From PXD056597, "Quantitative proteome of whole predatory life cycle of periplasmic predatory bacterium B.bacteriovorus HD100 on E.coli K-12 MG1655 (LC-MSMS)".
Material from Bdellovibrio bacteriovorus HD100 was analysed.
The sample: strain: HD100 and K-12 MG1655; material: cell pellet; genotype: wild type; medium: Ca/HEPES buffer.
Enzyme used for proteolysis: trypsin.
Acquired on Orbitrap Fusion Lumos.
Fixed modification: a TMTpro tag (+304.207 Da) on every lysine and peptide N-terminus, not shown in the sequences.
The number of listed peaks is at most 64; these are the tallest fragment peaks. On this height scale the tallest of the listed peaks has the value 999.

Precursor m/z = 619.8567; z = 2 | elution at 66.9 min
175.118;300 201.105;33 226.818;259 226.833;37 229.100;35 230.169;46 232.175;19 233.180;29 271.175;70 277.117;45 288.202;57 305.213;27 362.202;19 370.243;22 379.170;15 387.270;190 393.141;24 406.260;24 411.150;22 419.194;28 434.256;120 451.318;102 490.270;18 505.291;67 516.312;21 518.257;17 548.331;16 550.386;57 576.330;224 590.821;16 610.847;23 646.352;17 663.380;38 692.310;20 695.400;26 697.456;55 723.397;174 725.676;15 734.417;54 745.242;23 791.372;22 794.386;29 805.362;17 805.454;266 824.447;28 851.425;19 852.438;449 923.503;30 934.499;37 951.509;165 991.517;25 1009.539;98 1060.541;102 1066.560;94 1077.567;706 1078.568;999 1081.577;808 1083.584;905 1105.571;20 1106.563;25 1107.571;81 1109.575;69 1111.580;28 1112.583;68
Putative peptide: EAAFEVLR, probability 0.99
Modifications: only the fixed ones | Calculated mass: 1237.6991 Da | Precursor error: -0.2 ppm | Intensity explained: 32% | Protein: ATP-dependent DNA helicase RecG (recG, Q6MKR1) | Neutral mass: 1237.699 Da
Assigned peaks: 175.118 y1; 271.175 y2-NH3; 288.202 y2; 305.213 tag ion; 370.243 y3-NH3; 387.270 y3; 406.260 a1; 419.194 internal AAFE; 434.256 b1; 505.291 b2; 516.312 y4; 548.331 a3; 576.330 b3; 610.847 parent-H2O^2+; 646.352 y5-NH3; 663.380 y5; 695.400 a4; 723.397 b4; 734.417 y6; 805.454 y7; 824.447 a5; 852.438 b5; 951.509 b6